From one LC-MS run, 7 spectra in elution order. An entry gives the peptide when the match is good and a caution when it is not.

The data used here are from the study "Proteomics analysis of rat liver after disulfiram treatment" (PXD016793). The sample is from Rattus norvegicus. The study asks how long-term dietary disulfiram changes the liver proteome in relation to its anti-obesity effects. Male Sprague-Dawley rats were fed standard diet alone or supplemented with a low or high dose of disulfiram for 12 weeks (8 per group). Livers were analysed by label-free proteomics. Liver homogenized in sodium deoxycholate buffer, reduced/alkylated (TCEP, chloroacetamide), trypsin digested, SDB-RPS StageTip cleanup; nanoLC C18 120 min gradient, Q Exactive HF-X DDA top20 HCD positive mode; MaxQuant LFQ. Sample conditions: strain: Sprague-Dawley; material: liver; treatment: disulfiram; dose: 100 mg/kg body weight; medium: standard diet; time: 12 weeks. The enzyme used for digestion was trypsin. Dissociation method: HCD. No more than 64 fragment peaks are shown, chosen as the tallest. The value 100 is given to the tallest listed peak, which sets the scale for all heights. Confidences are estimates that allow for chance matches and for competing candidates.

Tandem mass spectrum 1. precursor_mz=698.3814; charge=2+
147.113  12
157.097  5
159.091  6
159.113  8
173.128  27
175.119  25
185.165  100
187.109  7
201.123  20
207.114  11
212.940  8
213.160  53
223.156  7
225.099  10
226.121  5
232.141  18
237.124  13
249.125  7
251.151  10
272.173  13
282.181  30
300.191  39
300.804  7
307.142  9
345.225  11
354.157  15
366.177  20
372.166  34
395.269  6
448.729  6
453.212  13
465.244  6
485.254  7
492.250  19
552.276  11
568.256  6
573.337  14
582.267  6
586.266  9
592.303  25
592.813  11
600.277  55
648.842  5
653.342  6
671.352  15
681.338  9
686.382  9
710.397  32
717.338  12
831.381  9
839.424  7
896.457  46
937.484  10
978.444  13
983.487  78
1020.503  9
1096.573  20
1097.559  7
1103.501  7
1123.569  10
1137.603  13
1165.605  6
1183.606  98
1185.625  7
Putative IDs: {"VISLSGEHS[+27.9949]IIGR": 0.90}
Ions assigned:
147.113  12 "?"
157.097  5 "?"
159.091  6 "?"
159.113  8 "?"
173.128  27 "int. IS-CO"
175.119  25 "y1"
185.165  100 "a2"
187.109  7 "?"
201.123  20 "int. IS"
207.114  11 "?"
212.940  8 "?"
213.160  53 "b2"
223.156  7 "?"
225.099  10 "?"
226.121  5 "?"
232.141  18 "y2"
237.124  13 "?"
249.125  7 "?"
251.151  10 "?"
272.173  13 "?"
282.181  30 "b3-H2O"
300.191  39 "b3"
300.804  7 "?"
307.142  9 "?"
345.225  11 "y3"
354.157  15 "?"
366.177  20 "int. HS[+27.9949]I"
372.166  34 "?"
395.269  6 "b4-H2O"
448.729  6 "y8++"
453.212  13 "?"
465.244  6 "?"
485.254  7 "?"
492.250  19 "y9++"
552.276  11 "?"
568.256  6 "?"
573.337  14 "y5"
582.267  6 "?"
586.266  9 "?"
592.303  25 "y11++"
592.813  11 "?"
600.277  55 "?"
648.842  5 "y12++"
653.342  6 "?"
671.352  15 "?"
681.338  9 "?"
686.382  9 "b7"
710.397  32 "y6"
717.338  12 "?"
831.381  9 "?"
839.424  7 "y7"
896.457  46 "y8"
937.484  10 "?"
978.444  13 "?"
983.487  78 "y9"
1020.503  9 "?"
1096.573  20 "y10"
1097.559  7 "?"
1103.501  7 "?"
1123.569  10 "?"
1137.603  13 "?"
1165.605  6 "y11-H2O"
1183.606  98 "y11"
1185.625  7 "?"

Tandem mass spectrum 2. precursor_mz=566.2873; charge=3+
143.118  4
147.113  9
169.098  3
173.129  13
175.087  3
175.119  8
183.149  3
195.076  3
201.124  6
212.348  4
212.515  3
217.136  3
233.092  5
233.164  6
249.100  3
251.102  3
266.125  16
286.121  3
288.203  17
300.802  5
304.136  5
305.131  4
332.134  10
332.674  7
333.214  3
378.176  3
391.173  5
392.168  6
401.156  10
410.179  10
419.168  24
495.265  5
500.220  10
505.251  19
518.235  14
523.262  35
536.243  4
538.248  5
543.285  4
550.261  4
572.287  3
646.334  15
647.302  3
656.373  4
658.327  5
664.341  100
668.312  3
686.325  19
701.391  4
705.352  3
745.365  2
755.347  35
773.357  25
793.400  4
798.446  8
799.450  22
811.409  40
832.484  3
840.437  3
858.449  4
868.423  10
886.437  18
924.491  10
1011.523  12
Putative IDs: {"HQGSLYSLFPD[-18.0106]HSVK": 0.80}
Ions assigned:
143.118  4 "?"
147.113  9 "y1"
169.098  3 "?"
173.129  13 "int. SL-CO"
175.087  3 "?"
175.119  8 "?"
183.149  3 "?"
195.076  3 "int. PD[-18.0106]"
201.124  6 "int. SL"
212.348  4 "?"
212.515  3 "?"
217.136  3 "?"
233.092  5 "int. YS-H2O"
233.164  6 "?"
249.100  3 "b2-NH3"
251.102  3 "int. YS"
266.125  16 "b2"
286.121  3 "?"
288.203  17 "?"
300.802  5 "?"
304.136  5 "?"
305.131  4 "?"
332.134  10 "int. PD[-18.0106]H"
332.674  7 "y6++"
333.214  3 "y3"
378.176  3 "b7-H2O++"
391.173  5 "?"
392.168  6 "b4-H2O"
401.156  10 "?"
410.179  10 "b4"
419.168  24 "int. PD[-18.0106]HS"
495.265  5 "a5"
500.220  10 "?"
505.251  19 "b5-H2O"
518.235  14 "int. PD[-18.0106]HSV"
523.262  35 "b5"
536.243  4 "?"
538.248  5 "?"
543.285  4 "?"
550.261  4 "y5-NH3"
572.287  3 "?"
646.334  15 "y6-H2O"
647.302  3 "?"
656.373  4 "?"
658.327  5 "a6"
664.341  100 "y6"
668.312  3 "b6-H2O"
686.325  19 "b6"
701.391  4 "?"
705.352  3 "?"
745.365  2 "a7"
755.347  35 "b7-H2O"
773.357  25 "b7"
793.400  4 "y7-H2O"
798.446  8 "?"
799.450  22 "?"
811.409  40 "y7"
832.484  3 "?"
840.437  3 "?"
858.449  4 "a8"
868.423  10 "b8-H2O"
886.437  18 "b8"
924.491  10 "y8"
1011.523  12 "y9"

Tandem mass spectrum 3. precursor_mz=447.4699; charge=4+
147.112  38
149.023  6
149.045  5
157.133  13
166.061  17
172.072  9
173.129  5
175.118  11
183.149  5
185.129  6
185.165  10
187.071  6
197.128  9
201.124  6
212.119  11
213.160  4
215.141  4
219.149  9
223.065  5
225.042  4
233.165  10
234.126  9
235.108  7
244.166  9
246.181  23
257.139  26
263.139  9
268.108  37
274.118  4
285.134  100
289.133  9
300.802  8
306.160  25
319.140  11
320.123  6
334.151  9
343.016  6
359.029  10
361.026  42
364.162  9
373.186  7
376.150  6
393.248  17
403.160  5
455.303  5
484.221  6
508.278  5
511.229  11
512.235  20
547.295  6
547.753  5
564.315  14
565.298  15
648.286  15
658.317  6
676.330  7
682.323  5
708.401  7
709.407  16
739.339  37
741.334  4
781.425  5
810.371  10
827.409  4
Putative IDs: {"FHPEHFLDAQGN[+0.9840]FVK": 0.98}
Ions assigned:
147.112  38 "y1"
149.023  6 "?"
149.045  5 "?"
157.133  13 "?"
166.061  17 "?"
172.072  9 "?"
173.129  5 "?"
175.118  11 "?"
183.149  5 "?"
185.129  6 "?"
185.165  10 "?"
187.071  6 "?"
197.128  9 "y3++"
201.124  6 "?"
212.119  11 "?"
213.160  4 "?"
215.141  4 "?"
219.149  9 "?"
223.065  5 "?"
225.042  4 "?"
233.165  10 "?"
234.126  9 "?"
235.108  7 "?"
244.166  9 "?"
246.181  23 "y2"
257.139  26 "a2"
263.139  9 "?"
268.108  37 "?"
274.118  4 "?"
285.134  100 "b2"
289.133  9 "?"
300.802  8 "?"
306.160  25 "?"
319.140  11 "?"
320.123  6 "int. GN[+0.9840]F"
334.151  9 "?"
343.016  6 "?"
359.029  10 "?"
361.026  42 "?"
364.162  9 "int. HPE"
373.186  7 "?"
376.150  6 "?"
393.248  17 "y3"
403.160  5 "?"
455.303  5 "?"
484.221  6 "?"
508.278  5 "y4"
511.229  11 "b4"
512.235  20 "b8++"
547.295  6 "?"
547.753  5 "b9++"
564.315  14 "?"
565.298  15 "y5"
648.286  15 "b5"
658.317  6 "?"
676.330  7 "y6-NH3"
682.323  5 "?"
708.401  7 "?"
709.407  16 "?"
739.339  37 "int. PEHFLD"
741.334  4 "?"
781.425  5 "?"
810.371  10 "?"
827.409  4 "?"

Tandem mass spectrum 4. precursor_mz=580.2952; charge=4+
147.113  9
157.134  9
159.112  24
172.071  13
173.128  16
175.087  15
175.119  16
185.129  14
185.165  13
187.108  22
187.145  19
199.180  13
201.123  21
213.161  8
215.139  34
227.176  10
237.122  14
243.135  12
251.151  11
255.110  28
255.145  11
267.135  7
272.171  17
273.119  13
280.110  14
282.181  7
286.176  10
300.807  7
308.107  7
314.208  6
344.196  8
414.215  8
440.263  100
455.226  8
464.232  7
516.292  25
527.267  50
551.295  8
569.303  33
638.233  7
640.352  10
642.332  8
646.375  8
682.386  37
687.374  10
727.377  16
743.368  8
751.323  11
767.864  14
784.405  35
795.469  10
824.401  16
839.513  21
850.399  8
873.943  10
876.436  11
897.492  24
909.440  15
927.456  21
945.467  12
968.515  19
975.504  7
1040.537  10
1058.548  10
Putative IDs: {"NGTISVVLGGD[-18.0106]HSMAIGSISGHAR": 0.60, "NGTISVVLGGDHS[-18.0106]MAIGSISGHAR": 0.25}
The doubt is over which residue is modified.
Ions assigned under the best match:
147.113  9 "?"
157.134  9 "?"
159.112  24 "?"
172.071  13 "b2"
173.128  16 "?"
175.087  15 "?"
175.119  16 "y1"
185.129  14 "?"
185.165  13 "?"
187.108  22 "?"
187.145  19 "?"
199.180  13 "?"
201.123  21 "?"
213.161  8 "?"
215.139  34 "?"
227.176  10 "?"
237.122  14 "?"
243.135  12 "y7+++"
251.151  11 "?"
255.110  28 "b3-H2O"
255.145  11 "?"
267.135  7 "?"
272.171  17 "?"
273.119  13 "b3"
280.110  14 "?"
282.181  7 "?"
286.176  10 "int. SVV"
300.807  7 "?"
308.107  7 "?"
314.208  6 "?"
344.196  8 "?"
414.215  8 "?"
440.263  100 "?"
455.226  8 "b5-H2O"
464.232  7 "?"
516.292  25 "?"
527.267  50 "y5"
551.295  8 "?"
569.303  33 "?"
638.233  7 "?"
640.352  10 "y6"
642.332  8 "?"
646.375  8 "?"
682.386  37 "?"
687.374  10 "?"
727.377  16 "y7"
743.368  8 "?"
751.323  11 "?"
767.864  14 "y16++"
784.405  35 "y8"
795.469  10 "?"
824.401  16 "y17++"
839.513  21 "?"
850.399  8 "?"
873.943  10 "y18++"
876.436  11 "?"
897.492  24 "y9"
909.440  15 "?"
927.456  21 "?"
945.467  12 "?"
968.515  19 "y10"
975.504  7 "?"
1040.537  10 "?"
1058.548  10 "?"

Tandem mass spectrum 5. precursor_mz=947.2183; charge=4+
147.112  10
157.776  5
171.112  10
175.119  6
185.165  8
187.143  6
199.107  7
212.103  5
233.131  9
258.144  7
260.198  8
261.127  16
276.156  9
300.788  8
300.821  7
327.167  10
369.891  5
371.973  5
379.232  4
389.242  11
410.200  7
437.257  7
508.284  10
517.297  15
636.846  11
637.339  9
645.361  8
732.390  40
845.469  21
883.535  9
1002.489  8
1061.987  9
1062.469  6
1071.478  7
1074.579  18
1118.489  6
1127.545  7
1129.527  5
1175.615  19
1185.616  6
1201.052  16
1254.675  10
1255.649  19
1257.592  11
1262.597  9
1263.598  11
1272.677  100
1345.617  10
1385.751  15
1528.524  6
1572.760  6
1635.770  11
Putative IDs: {"VISHAIS[+27.9949]EHVEDAGVHSGDATLM[+15.9949]LPTQTISQGAIEK": 0.70, "[+27.9949]-VISHAISEHVEDAGVHSGDATLM[+15.9949]LPTQTISQGAIEK": 0.05}
The doubt is over which residue is modified.
Ions assigned under the best match:
147.112  10 "y1"
157.776  5 "?"
171.112  10 "int. PT-CO"
175.119  6 "?"
185.165  8 "a2"
187.143  6 "?"
199.107  7 "int. PT"
212.103  5 "?"
233.131  9 "int. LM[+15.9949]-CO"
258.144  7 "y2-H2O"
260.198  8 "?"
261.127  16 "int. LM[+15.9949]"
276.156  9 "y2"
300.788  8 "?"
300.821  7 "?"
327.167  10 "int. PTQ"
369.891  5 "?"
371.973  5 "?"
379.232  4 "?"
389.242  11 "y3"
410.200  7 "?"
437.257  7 "b4"
508.284  10 "b5"
517.297  15 "y5"
636.846  11 "y12++"
637.339  9 "?"
645.361  8 "y6"
732.390  40 "y7"
845.469  21 "y8"
883.535  9 "?"
1002.489  8 "b9"
1061.987  9 "b21-H2O++"
1062.469  6 "?"
1071.478  7 "?"
1074.579  18 "y10"
1118.489  6 "?"
1127.545  7 "b22++"
1129.527  5 "?"
1175.615  19 "y11"
1185.616  6 "y23++"
1201.052  16 "b23++"
1254.675  10 "y12-H2O"
1255.649  19 "y12-NH3"
1257.592  11 "b24++"
1262.597  9 "?"
1263.598  11 "?"
1272.677  100 "y12"
1345.617  10 "b12"
1385.751  15 "y13"
1528.524  6 "?"
1572.760  6 "b15"
1635.770  11 "?"

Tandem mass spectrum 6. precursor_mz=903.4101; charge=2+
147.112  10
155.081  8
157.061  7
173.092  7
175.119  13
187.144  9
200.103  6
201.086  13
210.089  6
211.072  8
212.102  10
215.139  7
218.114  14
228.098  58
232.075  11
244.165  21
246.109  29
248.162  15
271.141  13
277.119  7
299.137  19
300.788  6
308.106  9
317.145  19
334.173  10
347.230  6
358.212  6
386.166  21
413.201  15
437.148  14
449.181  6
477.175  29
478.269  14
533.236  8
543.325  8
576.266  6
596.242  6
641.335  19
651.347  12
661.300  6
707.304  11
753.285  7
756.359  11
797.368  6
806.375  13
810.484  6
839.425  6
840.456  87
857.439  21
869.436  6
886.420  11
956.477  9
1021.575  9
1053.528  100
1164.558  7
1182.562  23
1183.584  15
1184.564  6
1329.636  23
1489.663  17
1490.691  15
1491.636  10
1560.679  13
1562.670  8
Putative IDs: {"[+57.0215]-TSAC[+57.0215]FEPSLDYMVTK": 0.75}
Ions assigned:
147.112  10 "y1"
155.081  8 "?"
157.061  7 "?"
173.092  7 "?"
175.119  13 "?"
187.144  9 "?"
200.103  6 "?"
201.086  13 "?"
210.089  6 "?"
211.072  8 "?"
212.102  10 "?"
215.139  7 "?"
218.114  14 "a2"
228.098  58 "b2-H2O"
232.075  11 "int. AC[+57.0215]"
244.165  21 "?"
246.109  29 "b2"
248.162  15 "y2"
271.141  13 "?"
277.119  7 "int. FE"
299.137  19 "b3-H2O"
300.788  6 "?"
308.106  9 "int. C[+57.0215]F"
317.145  19 "b3"
334.173  10 "?"
347.230  6 "y3"
358.212  6 "?"
386.166  21 "?"
413.201  15 "int. PSLD"
437.148  14 "int. C[+57.0215]FE"
449.181  6 "a4"
477.175  29 "b4"
478.269  14 "y4"
533.236  8 "?"
543.325  8 "?"
576.266  6 "int. PSLDY"
596.242  6 "?"
641.335  19 "y5"
651.347  12 "?"
661.300  6 "?"
707.304  11 "int. PSLDYM"
753.285  7 "b6"
756.359  11 "y6"
797.368  6 "?"
806.375  13 "?"
810.484  6 "?"
839.425  6 "?"
840.456  87 "?"
857.439  21 "?"
869.436  6 "y7"
886.420  11 "?"
956.477  9 "y8"
1021.575  9 "?"
1053.528  100 "y9"
1164.558  7 "y10-H2O"
1182.562  23 "y10"
1183.584  15 "?"
1184.564  6 "?"
1329.636  23 "y11"
1489.663  17 "y12"
1490.691  15 "?"
1491.636  10 "?"
1560.679  13 "y13"
1562.670  8 "?"

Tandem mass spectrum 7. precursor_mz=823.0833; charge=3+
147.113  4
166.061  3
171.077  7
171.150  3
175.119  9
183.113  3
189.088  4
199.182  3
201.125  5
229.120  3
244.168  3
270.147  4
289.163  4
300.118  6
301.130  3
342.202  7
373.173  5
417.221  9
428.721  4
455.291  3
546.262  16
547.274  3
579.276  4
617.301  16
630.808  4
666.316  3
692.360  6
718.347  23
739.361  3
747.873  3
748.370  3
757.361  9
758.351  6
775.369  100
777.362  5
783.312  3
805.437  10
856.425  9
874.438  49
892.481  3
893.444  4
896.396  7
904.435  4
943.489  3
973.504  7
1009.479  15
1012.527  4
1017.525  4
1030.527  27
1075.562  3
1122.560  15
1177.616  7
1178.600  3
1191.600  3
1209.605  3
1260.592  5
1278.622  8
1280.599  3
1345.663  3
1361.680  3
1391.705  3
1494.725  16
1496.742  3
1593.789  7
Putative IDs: {"STEPC[+57.0215]AHLLISS[+27.9949]IGVVGTAEQNR": 0.70, "STEPC[+57.0215]AHLLIS[+27.9949]SIGVVGTAEQNR": 0.05}
The doubt is over which residue is modified.
Ions assigned under the best match:
147.113  4 "?"
166.061  3 "?"
171.077  7 "b2-H2O"
171.150  3 "?"
175.119  9 "y1"
183.113  3 "int. IS-H2O"
189.088  4 "b2"
199.182  3 "?"
201.125  5 "int. IS"
229.120  3 "int. S[+27.9949]I"
244.168  3 "?"
270.147  4 "?"
289.163  4 "y2"
300.118  6 "b3-H2O"
301.130  3 "?"
342.202  7 "?"
373.173  5 "int. SS[+27.9949]IG"
417.221  9 "y3"
428.721  4 "y8-H2O++"
455.291  3 "?"
546.262  16 "y4"
547.274  3 "?"
579.276  4 "?"
617.301  16 "y5"
630.808  4 "?"
666.316  3 "?"
692.360  6 "int. PC[+57.0215]AHLL"
718.347  23 "y6"
739.361  3 "?"
747.873  3 "b14++"
748.370  3 "b14++ M+1"
757.361  9 "y7-H2O"
758.351  6 "y7-NH3"
775.369  100 "y7"
777.362  5 "?"
783.312  3 "b7"
805.437  10 "?"
856.425  9 "y8-H2O"
874.438  49 "y8"
892.481  3 "?"
893.444  4 "?"
896.396  7 "b8"
904.435  4 "?"
943.489  3 "?"
973.504  7 "y9"
1009.479  15 "b9"
1012.527  4 "y10-H2O"
1017.525  4 "?"
1030.527  27 "y10"
1075.562  3 "y20++"
1122.560  15 "b10"
1177.616  7 "?"
1178.600  3 "?"
1191.600  3 "b11-H2O"
1209.605  3 "b11"
1260.592  5 "?"
1278.622  8 "?"
1280.599  3 "?"
1345.663  3 "y13"
1361.680  3 "?"
1391.705  3 "?"
1494.725  16 "b14"
1496.742  3 "?"
1593.789  7 "b15"